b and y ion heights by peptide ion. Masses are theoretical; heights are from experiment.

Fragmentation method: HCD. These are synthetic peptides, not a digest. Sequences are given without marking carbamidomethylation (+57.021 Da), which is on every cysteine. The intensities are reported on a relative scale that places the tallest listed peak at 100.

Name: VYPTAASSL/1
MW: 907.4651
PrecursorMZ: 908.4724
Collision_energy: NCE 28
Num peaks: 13
219.134 1 y2+
263.139 7 b2+
306.166 3 y3+
360.192 2 b3+
448.240 5 y5+
461.239 2 b4+
532.277 11 b5+
549.288 2 y6+
603.314 21 b6+
646.341 100 y7+
690.346 7 b7+
777.378 3 b8+
809.404 7 y8+

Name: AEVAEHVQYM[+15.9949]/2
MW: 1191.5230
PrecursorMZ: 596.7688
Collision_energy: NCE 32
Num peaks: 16
166.053 100 y1+
201.087 84 b2+
300.155 15 b3+
329.117 52 y2+
371.193 3 b4+
457.175 4 y3+
500.235 5 b5+
556.244 4 y4+
637.294 29 b6+
693.302 8 y5+
736.362 29 b7+
822.345 6 y6+
864.421 37 b8+
893.382 25 y7+
992.451 22 y8+
1027.484 10 b9+

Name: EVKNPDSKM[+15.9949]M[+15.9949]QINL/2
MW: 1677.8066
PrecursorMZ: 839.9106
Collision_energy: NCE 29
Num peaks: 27
229.118 21 b2+
246.145 21 y2+
357.213 23 b3+
359.229 8 y3+
455.230 6 y7++
471.256 99 b4+
487.287 6 y4+
556.260 3 y9++
596.770 4 b10++
634.323 4 y5+
660.800 24 b11++
683.336 17 b6+
717.342 39 b12++
725.855 37 y12++
774.363 31 b13++
775.389 26 y13++
781.358 9 y6+
898.463 8 b8+
909.453 5 y7+
996.485 23 y8+
1045.498 3 b9+
1111.512 6 y9+
1192.534 11 b10+
1208.565 100 y10+
1320.592 7 b11+
1322.608 33 y11+
1433.676 4 b12+

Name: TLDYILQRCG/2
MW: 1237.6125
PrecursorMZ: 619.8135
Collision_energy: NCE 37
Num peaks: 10
215.139 46 b2+
236.070 10 y2+
330.166 57 b3+
392.171 30 y3+
493.229 9 b4+
520.230 28 y4+
633.314 74 y5+
746.398 59 y6+
909.461 56 y7+
1024.488 100 y8+